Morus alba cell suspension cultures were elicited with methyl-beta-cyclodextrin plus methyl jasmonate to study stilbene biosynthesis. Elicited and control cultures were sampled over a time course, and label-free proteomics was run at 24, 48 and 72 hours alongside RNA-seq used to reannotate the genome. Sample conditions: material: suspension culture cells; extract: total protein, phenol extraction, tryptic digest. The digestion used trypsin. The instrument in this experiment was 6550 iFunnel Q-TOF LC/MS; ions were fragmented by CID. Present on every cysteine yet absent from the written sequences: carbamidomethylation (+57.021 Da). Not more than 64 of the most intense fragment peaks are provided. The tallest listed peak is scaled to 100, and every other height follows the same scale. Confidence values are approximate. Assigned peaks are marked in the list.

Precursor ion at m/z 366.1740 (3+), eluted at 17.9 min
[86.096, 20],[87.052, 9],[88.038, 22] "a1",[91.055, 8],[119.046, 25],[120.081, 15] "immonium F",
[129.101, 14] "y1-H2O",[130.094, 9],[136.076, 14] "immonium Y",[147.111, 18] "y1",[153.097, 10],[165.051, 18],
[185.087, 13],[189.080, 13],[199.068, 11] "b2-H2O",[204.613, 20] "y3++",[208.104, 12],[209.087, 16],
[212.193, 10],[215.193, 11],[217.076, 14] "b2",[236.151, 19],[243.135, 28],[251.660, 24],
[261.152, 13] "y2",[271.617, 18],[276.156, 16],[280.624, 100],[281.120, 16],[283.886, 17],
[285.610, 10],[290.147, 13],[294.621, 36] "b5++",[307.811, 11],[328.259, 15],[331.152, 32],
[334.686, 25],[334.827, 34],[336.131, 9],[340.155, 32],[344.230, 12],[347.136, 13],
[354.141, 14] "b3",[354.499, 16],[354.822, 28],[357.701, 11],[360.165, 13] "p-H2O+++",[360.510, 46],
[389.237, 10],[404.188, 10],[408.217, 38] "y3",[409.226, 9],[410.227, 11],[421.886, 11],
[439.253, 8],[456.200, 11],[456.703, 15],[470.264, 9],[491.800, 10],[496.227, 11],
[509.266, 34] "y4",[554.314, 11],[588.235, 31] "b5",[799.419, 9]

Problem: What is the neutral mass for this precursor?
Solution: 1095.500 Da, from (m/z − 1.00728) × 3.

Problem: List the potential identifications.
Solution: DTHYATFNK
Confidence: 0.98

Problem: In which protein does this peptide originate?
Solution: Heterogeneous nuclear ribonucleoprotein 27C (L484_014869, W9S209, Morus notabilis), residues 29 to 37.

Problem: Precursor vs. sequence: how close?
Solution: A theoretical m/z of 366.1735 puts the error at +1.5 ppm.

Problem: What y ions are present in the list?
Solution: y1, y2, y3 and y4.

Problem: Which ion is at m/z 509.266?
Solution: The ion y4 accounts for m/z 509.266: the last 4 residues (TFNK), charge 1+.